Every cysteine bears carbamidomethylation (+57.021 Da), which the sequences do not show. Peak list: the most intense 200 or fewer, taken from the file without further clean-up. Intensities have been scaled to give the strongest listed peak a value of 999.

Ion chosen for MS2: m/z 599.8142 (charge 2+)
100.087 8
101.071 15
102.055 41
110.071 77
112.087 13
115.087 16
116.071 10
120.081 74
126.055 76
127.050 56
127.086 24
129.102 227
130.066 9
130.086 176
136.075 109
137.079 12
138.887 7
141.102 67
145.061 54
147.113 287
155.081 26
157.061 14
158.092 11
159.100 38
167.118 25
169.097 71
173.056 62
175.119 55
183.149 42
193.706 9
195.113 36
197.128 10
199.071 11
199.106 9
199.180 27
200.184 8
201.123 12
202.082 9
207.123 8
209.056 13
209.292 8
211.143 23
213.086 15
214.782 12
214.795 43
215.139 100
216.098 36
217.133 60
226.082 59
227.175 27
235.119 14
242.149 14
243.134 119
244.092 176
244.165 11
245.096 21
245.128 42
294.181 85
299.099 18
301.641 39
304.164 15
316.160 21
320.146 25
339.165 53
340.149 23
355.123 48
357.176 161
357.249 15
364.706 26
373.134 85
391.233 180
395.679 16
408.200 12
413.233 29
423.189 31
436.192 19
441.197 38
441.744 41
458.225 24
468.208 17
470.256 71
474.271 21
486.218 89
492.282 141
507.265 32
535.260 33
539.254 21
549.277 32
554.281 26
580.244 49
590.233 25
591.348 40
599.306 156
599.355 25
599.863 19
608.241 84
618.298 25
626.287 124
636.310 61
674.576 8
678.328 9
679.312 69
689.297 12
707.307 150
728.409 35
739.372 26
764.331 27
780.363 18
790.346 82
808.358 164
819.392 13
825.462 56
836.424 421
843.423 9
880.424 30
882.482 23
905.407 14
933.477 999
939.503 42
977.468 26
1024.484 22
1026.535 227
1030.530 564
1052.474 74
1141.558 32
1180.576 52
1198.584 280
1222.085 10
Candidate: PAPPPISGGSYR
Certainty: firm
Also possible: none close
Modified residues: none | Elemental formula: C54H83N15O16 | Theoretical neutral mass: 1197.6142 Da | Share of listed intensity explained: 32% | Bonds covered: 7 of 11 | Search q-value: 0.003 | Neutral mass: 1197.614 Da | Order not fixed by the main ion series: P1-A2, G8-Y11
Peaks accounted for: imm. R-17 (112.09), imm. Y (136.08), imm. Y M+1 (137.08), a2 (141.10), y1-17 (158.09), b2 (169.10), y1 (175.12), internal SGG (202.08), internal PPPIS (492.28), y5 (539.25), y6 (626.29), y7 (739.37), y8-17 (819.39), y8 (836.42), y9 (933.48), y10 (1030.53)

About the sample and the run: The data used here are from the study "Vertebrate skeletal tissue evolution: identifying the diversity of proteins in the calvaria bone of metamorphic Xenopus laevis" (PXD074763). Origin (species): Xenopus laevis. Sample conditions: material: calvaria bone (frontoparietal); time: stage NF60 (metamorphic tadpole). The enzyme used for digestion was trypsin. Which instrument? Q Exactive HF-X. Fragment peaks have been charge-reduced to 1+ wherever their charge could be determined.